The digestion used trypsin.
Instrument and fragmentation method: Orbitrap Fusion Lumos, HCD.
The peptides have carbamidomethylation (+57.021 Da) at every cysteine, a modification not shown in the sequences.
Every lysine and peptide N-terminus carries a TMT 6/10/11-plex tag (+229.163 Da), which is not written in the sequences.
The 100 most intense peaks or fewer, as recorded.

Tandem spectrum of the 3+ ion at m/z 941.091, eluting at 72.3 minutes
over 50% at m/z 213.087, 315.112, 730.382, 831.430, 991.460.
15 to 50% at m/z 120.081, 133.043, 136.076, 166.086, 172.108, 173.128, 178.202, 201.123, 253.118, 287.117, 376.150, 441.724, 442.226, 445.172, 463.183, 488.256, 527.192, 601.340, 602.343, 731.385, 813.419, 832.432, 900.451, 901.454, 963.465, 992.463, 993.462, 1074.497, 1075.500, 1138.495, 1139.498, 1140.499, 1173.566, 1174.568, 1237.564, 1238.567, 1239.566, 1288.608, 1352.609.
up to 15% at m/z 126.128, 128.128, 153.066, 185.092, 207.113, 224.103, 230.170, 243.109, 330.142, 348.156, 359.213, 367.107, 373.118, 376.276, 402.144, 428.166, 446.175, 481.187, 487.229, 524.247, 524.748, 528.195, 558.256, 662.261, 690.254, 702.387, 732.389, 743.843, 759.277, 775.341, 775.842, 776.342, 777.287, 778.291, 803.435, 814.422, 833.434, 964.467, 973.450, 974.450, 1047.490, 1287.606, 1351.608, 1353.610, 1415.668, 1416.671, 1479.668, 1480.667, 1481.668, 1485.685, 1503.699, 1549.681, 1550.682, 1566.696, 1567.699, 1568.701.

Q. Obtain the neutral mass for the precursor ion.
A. 2820.251 Da, where the mass equals 3 times (m/z − 1.00728).

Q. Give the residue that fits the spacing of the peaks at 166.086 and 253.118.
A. That is a gap of 87.032, so it matches serine (S) (residue mass 87.032).

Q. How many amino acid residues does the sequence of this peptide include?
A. Number of residues: 22.

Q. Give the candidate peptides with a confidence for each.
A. EELETCM(ox)VNQSPGCPDYSILSF (prob. 0.99)

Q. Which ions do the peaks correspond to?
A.
ion	m/z
imm F	120.081
reporter	126.128
reporter	128.128
imm C(cam)	133.043
imm Y	136.076
y_1	166.086
tag ion	230.170
y_2	253.118
internal PGC	315.112
internal NQS	330.142
b_1	359.213
internal CPD	373.118
internal PDY	376.150
internal SPGC	402.144
internal PDYS	463.183
b_2	488.256
internal PGCPD	527.192
internal PGCPD+i	528.195
b_3	601.340
b_3+i	602.343
internal PGCPDY	690.254
a_4	702.387
b_4	730.382
b_4+i	731.385
b_4+2i	732.389
a_5	803.435
b_5-18	813.419
b_5-18+i	814.422
b_5	831.430
b_5+i	832.432
b_5+2i	833.434
a_6	963.465
a_6+i	964.467
b_6-18	973.450
b_6-18+i	974.450
b_6	991.460
b_6+i	992.463
b_6+2i	993.462
b_7-64	1074.497
b_7-64+i	1075.500
b_7	1138.495
b_7+i	1139.498
b_7+2i	1140.499
b_8-64	1173.566
b_8-64+i	1174.568
b_8	1237.564
b_8+i	1238.567
b_8+2i	1239.566
b_9-64	1287.606
b_9-64+i	1288.608
b_9	1351.608
b_9+i	1352.609
b_9+2i	1353.610
b_10-64	1415.668
b_10-64+i	1416.671
b_10	1479.668
b_10+i	1480.667
b_10+2i	1481.668
b_11-17	1549.681
b_11-17+i	1550.682
b_11	1566.696
b_11+i	1567.699
b_11+2i	1568.701